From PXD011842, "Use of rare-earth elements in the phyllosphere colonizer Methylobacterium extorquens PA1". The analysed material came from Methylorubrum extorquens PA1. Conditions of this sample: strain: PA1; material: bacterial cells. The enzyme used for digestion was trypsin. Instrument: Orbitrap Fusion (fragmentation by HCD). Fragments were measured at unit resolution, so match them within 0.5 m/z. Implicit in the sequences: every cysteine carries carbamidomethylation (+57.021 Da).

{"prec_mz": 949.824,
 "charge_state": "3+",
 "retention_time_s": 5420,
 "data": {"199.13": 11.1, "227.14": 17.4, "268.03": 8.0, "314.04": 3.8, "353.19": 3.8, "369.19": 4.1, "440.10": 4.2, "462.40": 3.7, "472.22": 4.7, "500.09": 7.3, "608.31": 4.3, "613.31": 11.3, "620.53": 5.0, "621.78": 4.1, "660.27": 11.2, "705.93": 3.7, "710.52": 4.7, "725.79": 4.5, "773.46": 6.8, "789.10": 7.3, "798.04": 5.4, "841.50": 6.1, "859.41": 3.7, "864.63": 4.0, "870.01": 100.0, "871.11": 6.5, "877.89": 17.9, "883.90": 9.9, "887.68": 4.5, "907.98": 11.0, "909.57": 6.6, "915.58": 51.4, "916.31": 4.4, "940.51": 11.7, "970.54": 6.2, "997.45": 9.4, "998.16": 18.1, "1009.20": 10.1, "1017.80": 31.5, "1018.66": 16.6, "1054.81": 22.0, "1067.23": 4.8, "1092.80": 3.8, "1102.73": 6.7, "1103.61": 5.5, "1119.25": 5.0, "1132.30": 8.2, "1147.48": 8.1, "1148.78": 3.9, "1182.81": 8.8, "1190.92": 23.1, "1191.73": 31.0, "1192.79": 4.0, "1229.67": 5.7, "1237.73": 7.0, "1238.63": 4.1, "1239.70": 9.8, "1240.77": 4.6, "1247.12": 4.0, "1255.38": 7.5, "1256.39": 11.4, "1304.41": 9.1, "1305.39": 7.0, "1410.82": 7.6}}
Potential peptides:
* AGLPESGEIDLATIAGLHEAELPYGAPR - fairly high, 90%
Chemical formula: C126H199N33O42 | Calculated mass: 2846.4450 Da | Bond coverage: 10 of 27 | Protein's organism: Methylorubrum extorquens | Precursor neutral mass: 2846.450 Da | Order taken from the database: A1-P4, G7-I9, A12-L17, E19-E21, P23-R28
Peak labels: [(620.53, "y11^2"), (660.27, "y6"), (773.46, "y7"), (864.63, "b18-H2O^2"), (883.90, "y17^2"), (940.51, "y18^2"), (997.45, "y19^2"), (1102.73, "y10"), (1103.61, "y10 isotope"), (1147.48, "y22^2"), (1190.92, "y23^2"), (1239.70, "y11"), (1240.77, "y11 isotope"), (1255.38, "y24^2")]